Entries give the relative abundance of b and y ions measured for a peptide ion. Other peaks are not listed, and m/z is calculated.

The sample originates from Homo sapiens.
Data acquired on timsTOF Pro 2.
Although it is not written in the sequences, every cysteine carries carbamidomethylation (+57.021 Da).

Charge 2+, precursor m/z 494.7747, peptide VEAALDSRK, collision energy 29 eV
229.118	31 <b2>
300.155	25 <b3>
303.214	4 <y2>
371.193	23 <b4>
390.246	17 <y3>
505.273	4 <y4>
618.357	53 <y5>
689.394	29 <y6>
760.431	100 <y7>
842.437	13 <b8>
889.474	30 <y8>

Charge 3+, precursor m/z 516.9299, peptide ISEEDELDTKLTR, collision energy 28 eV
276.167	5 <y2>
309.700	6 <y5++>
330.166	5 <b3>
367.214	11 <y6++>
389.251	12 <y3>
423.756	14 <y7++>
488.277	9 <y8++>
517.346	13 <y4>
545.791	26 <y9++>
610.312	19 <y10++>
618.393	23 <y5>
674.833	42 <y11++>
703.278	8 <b6>
718.349	100 <y12++>
733.420	53 <y6>
816.362	2 <b7>
846.504	19 <y7>
975.547	6 <y8>
1090.574	17 <y9>
1160.532	4 <b10>
1219.616	9 <y10>

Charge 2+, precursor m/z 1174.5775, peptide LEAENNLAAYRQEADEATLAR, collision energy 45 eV
243.134	68 <b2>
531.325	100 <y5>
660.367	88 <y6>
775.394	74 <y7>
784.384	37 <b7>
926.458	22 <b9>
1688.787	24 <b15>

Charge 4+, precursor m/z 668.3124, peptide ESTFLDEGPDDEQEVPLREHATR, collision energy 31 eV
217.082	14 <b2>
318.130	12 <b3>
465.198	16 <b4>
484.263	15 <y4>
490.275	100 <y8++>
539.809	31 <y9++>
578.282	17 <b5>
604.331	36 <y10++>
613.305	15 <y5>
668.360	49 <y11++>
693.309	23 <b6>
732.881	31 <y12++>
790.395	49 <y13++>
822.352	18 <b7>
847.908	31 <y14++>
879.373	26 <b8>
882.490	17 <y7>
896.435	52 <y15++>
924.945	33 <y16++>
989.467	14 <y17++>
1029.469	2 <b18++>
1046.980	18 <y18++>
1078.612	9 <y9>
1091.453	15 <b10>
1103.522	10 <y19++>
1177.056	10 <y20++>
1206.480	5 <b11>

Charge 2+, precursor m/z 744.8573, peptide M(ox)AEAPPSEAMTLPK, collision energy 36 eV
219.080	23 <b2>
244.166	33 <y2>
348.122	60 <b3>
357.250	53 <y3>
419.159	100 <b4>
516.212	23 <b5>
613.265	25 <b6>
660.375	30 <y6>
829.340	14 <b8>
876.450	29 <y8>
900.377	29 <b9>
973.502	28 <y9>
1031.417	21 <b10>
1070.555	90 <y10>
1132.465	23 <b11>
1141.592	22 <y11>
1245.549	25 <b12>
1270.635	14 <y12>
1341.672	6 <y13>

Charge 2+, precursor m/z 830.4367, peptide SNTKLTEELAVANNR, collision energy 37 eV
403.205	88 <y3>
474.242	69 <y4>
544.309	41 <b5>
573.310	100 <y5>
644.347	55 <y6>
645.357	13 <b6>
757.432	76 <y7>
886.474	27 <y8>
1015.517	76 <y9>
1116.564	99 <y10>

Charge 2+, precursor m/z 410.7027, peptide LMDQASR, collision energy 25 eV
262.151	17 <y2>
333.188	15 <y3>
360.159	17 <b3>
461.247	35 <y4>
488.217	5 <b4>
559.254	6 <b5>
576.274	100 <y5>
646.286	6 <b6>
707.314	63 <y6>

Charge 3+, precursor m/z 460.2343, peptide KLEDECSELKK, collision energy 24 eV
242.186	17 <b2>
275.208	22 <y2>
302.687	19 <y5++>
308.153	33 <b5++>
371.229	16 <b3>
382.702	15 <y6++>
388.292	42 <y3>
447.223	56 <y7++>
486.256	32 <b4>
504.737	34 <y8++>
517.334	19 <y4>
569.258	34 <y9++>
604.366	53 <y5>
615.298	23 <b5>
616.795	16 <b10++>
625.800	100 <y10++>
764.397	21 <y6>
775.329	10 <b6>
862.361	3 <b7>
893.440	15 <y7>
991.404	17 <b8>
1008.467	20 <y8>
1104.488	11 <b9>
1137.509	21 <y9>